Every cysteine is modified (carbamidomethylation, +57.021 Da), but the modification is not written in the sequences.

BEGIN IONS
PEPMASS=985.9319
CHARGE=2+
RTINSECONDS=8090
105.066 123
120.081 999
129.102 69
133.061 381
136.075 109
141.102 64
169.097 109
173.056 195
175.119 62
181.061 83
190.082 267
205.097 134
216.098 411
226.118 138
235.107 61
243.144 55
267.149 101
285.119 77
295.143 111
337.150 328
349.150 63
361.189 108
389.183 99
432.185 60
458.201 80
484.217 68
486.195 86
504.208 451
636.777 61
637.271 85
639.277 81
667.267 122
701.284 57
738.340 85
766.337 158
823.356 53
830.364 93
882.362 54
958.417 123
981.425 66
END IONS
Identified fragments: 133.061 (y1 +N) | 190.082 (y2 +G) | 337.150 (y3 +F) | 484.217 (y4 +F) | 216.098 (b2 +SQ) | 882.362 (b8) | 981.425 (b9 +V) | 173.056 (y2-NH3) | 295.143 (b3-H2O) | 701.284 (b7-H2O) | 141.102 (int PA-CO) | 169.097 (int PA) | 205.097 (int GF) | 226.118 (int QP) | 235.107 (int SF) | 349.150 (int NSF) | 389.183 (int PAGY) | 504.208 (int PAGYD) | 667.267 (int PAGYDY) | 120.081 (Imm-F) | 136.075 (Imm-Y)
Call: SQPAGYDYVGFTNSFFGN (confidence 90%)
PTMs: none
Theoretical neutral mass: 1969.8483 Da
Mass error: +0.5 ppm
Matched intensity: 72%
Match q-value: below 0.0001
Species: Mus musculus
Precursor neutral mass: 1969.849 Da

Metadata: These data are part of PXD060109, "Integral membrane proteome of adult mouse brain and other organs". The specimen is from Mus musculus. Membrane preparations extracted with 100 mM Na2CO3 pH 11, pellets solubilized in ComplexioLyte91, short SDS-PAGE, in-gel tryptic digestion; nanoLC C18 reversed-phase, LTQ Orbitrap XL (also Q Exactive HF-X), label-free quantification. Sample conditions: genotype: wild type; material: lung; extract: integral membrane fraction (carbonate-extracted); time: adult. Digestion enzyme: trypsin.